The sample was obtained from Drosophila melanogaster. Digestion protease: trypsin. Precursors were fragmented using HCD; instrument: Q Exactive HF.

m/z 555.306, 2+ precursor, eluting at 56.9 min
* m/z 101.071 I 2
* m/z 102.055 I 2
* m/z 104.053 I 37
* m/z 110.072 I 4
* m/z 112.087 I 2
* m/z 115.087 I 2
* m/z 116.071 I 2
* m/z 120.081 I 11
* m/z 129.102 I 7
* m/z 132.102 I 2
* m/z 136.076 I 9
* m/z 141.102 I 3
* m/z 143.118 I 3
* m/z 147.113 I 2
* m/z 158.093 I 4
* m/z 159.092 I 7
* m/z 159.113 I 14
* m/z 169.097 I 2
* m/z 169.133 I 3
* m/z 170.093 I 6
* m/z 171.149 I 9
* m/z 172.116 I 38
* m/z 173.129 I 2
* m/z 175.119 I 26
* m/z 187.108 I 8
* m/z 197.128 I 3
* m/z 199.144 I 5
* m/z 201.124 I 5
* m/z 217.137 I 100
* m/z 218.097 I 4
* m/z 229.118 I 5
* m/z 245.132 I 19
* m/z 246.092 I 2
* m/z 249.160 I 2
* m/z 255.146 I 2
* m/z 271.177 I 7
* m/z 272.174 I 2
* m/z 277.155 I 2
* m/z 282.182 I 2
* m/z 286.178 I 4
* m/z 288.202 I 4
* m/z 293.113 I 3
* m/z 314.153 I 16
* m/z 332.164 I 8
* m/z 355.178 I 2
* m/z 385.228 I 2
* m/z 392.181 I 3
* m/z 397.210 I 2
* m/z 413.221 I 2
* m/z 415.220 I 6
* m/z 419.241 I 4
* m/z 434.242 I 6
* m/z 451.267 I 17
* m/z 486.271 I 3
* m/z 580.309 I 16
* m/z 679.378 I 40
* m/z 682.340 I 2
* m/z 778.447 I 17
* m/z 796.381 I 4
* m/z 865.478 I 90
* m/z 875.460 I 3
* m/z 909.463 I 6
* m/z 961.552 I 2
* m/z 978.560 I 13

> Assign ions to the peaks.
y1 175.119; y2 288.202; y3 451.267; y4 580.309; y5 679.378; y6 778.447; y7 865.478; y8 978.560; b2 245.132; b3 332.164; y1-NH3 158.093; y2-NH3 271.177; y3-NH3 434.242; b3-H2O 314.153; b4-H2O 413.221; a2 217.137; internal SV-CO 159.113; internal SV-H2O 169.097; internal VV-CO 171.149; internal LS-CO 173.129; internal SV 187.108; internal VV 199.144; internal LS 201.124; internal VE 229.118; internal YL-CO 249.160; internal YL 277.155; internal SVV 286.178; internal EY 293.113; internal VEY 392.181; internal SVVE 415.220; immonium E 102.055; immonium M 104.053; immonium R-NH3 112.087; immonium Y 136.076

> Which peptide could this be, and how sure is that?
MLSVVEYLR [99%]